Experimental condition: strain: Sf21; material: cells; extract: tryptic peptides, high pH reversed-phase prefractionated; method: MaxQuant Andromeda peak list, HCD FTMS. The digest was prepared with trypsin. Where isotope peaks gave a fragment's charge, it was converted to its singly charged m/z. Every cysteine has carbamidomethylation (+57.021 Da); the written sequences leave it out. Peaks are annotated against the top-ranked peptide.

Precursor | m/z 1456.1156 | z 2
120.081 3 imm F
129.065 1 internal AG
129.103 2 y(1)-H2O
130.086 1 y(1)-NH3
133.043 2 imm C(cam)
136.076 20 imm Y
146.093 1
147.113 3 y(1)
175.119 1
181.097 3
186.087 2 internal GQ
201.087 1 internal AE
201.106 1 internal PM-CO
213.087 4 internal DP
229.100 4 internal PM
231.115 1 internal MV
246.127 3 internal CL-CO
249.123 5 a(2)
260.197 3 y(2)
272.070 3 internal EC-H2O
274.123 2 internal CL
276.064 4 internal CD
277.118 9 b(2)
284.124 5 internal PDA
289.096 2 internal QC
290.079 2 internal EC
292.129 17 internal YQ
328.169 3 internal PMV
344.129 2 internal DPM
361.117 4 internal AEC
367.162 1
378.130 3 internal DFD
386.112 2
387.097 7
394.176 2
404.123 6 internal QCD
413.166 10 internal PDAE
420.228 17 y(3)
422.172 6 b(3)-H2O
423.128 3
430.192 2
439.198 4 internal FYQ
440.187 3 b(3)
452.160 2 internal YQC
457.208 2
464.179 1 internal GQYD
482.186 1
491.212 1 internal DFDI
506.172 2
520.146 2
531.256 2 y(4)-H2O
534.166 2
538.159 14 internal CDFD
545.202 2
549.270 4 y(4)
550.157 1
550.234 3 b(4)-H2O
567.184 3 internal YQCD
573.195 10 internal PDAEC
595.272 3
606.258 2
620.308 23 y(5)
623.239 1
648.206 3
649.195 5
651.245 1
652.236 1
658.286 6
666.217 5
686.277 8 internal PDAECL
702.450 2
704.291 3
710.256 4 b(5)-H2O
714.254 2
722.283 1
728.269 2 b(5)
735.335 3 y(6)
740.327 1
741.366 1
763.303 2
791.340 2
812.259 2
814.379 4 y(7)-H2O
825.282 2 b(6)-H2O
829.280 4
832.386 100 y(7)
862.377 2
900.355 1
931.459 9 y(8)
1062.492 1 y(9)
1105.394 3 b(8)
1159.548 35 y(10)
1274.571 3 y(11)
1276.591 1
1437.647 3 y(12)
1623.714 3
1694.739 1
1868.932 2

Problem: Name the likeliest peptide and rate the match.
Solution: EFYQCDFDIAGQYDPMVPDAECLK
Confidence: 0.99
Other contenders: none in contention

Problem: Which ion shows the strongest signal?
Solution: What appears at m/z 832.386 is y(7), namely the last 7 residues (PDAECLK), charge 1+.

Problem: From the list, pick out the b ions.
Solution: b2, b3, b5 and b8.

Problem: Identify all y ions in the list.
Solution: y1, y2, y3, y4, y5, y6, y7, y8, y9, y10, y11 and y12.

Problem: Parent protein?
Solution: histidine--tRNA ligase (SFRICE_008880, A0A2H1VZS8, Spodoptera frugiperda), residues 263 to 286 (shared; other genes: 2).